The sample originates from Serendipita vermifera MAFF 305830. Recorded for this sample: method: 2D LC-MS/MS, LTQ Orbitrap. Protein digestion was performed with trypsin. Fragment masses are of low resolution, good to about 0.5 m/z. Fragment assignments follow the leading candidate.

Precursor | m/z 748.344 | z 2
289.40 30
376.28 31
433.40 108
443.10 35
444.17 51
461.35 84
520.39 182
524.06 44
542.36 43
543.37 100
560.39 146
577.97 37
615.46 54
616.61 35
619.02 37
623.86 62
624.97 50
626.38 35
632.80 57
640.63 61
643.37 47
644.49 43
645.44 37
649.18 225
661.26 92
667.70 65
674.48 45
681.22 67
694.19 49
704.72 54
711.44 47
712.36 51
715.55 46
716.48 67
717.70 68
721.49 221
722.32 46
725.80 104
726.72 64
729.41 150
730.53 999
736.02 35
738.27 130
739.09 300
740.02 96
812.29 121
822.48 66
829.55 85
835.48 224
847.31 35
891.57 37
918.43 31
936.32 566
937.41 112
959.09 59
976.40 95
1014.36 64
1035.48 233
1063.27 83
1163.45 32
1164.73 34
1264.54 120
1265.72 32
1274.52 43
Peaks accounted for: 376.28 -> y3+, 433.40 -> y4+ or a5+, 443.10 -> b5-H2O+, 461.35 -> b5+, 520.39 -> y5+, 542.36 -> b6-H2O+, 560.39 -> b6+, 632.80 -> y12++, 643.37 -> b7-H2O+, 649.18 -> y6+, 661.26 -> b7+, 739.09 -> p-H2O++, 829.55 -> b8-H2O+, 835.48 -> y7+, 847.31 -> b8+, 918.43 -> y8-H2O+, 936.32 -> y8+, 937.41 -> y8+ iso1, 976.40 -> b9+, 1035.48 -> y9+, 1063.27 -> b10+, 1163.45 -> y11+, 1264.54 -> y12+, 1265.72 -> y12+ iso1
Suggested sequence: (cam)-SSTGAVTWESGSNR [possible, 40%]